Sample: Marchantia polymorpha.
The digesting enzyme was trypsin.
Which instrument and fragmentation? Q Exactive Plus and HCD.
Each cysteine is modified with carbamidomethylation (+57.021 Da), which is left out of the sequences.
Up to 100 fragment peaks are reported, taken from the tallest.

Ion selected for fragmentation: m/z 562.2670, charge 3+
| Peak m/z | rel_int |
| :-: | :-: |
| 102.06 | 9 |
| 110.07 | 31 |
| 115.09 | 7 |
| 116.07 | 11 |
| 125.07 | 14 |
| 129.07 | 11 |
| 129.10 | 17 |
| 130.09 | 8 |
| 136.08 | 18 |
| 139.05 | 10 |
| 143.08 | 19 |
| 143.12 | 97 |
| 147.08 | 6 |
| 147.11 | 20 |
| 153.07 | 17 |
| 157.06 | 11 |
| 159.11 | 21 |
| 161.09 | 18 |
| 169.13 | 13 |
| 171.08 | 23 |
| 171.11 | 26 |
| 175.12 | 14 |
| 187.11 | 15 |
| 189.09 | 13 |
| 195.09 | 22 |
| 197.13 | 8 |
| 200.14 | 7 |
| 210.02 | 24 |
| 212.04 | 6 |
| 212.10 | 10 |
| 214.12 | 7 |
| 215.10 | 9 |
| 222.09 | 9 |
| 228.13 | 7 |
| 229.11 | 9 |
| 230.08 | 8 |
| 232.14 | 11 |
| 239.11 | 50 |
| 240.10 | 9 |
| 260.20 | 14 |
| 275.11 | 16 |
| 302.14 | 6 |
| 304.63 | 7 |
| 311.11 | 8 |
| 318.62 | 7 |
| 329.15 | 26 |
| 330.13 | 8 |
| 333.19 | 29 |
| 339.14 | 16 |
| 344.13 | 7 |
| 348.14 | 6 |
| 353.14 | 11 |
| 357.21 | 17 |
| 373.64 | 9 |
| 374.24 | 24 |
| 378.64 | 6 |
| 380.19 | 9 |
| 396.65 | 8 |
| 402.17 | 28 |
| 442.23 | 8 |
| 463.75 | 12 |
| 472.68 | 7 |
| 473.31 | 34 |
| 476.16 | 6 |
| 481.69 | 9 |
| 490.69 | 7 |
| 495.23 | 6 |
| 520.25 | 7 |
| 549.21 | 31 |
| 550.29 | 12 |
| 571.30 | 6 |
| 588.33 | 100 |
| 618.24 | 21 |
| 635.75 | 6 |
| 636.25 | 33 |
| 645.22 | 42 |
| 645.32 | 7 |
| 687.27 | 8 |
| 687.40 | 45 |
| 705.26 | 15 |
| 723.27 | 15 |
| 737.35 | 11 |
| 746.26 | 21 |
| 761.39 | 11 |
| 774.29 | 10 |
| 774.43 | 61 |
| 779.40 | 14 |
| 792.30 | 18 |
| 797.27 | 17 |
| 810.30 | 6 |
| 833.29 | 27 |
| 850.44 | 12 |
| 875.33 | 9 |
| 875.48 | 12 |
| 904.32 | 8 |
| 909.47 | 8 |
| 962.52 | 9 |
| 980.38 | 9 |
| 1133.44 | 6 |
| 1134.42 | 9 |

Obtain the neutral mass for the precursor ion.
From (m/z − 1.00728) × 3 we get 1683.779 Da.

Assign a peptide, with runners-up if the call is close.
THYM(ox)SSSTSVDVNLK 99%

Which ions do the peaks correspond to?
imm H 110.07
y1-H2O 129.10
y1-NH3 130.09
imm Y 136.08
y1 147.11
internal SV-CO 159.11
internal ST-CO 161.09
internal ST-H2O 171.08
internal SV 187.11
internal ST 189.09
internal NL-CO 200.14
internal VN 214.12
internal VD 215.10
internal NL 228.13
b2 239.11
y2 260.20
b4^2 275.11
internal SVD 302.14
internal YM(ox) 311.11
b5^2 318.62
internal DVN 329.15
b6-H2O^2 353.14
y3-NH3 357.21
y3 374.24
b7-H2O^2 396.65
b3 402.17
internal DVNL 442.23
y4 473.31
b9-H2O^2 490.69
b4 549.21
y5-NH3 571.30
y5 588.33
b5-H2O 618.24
b5 636.25
y6 687.40
b6-H2O 705.26
b6 723.27
y7 774.43
b7-H2O 792.30
b7 810.30
y8 875.48
y9 962.52
b9-H2O 980.38

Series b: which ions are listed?
b2, b3, b4, b5, b6 and b7.

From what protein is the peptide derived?
phosphoenolpyruvate carboxykinase (ATP) (AXG93_2351s1120, A0A176W4S7), residues 471 to 485; it is shared, with other genes numbering 1.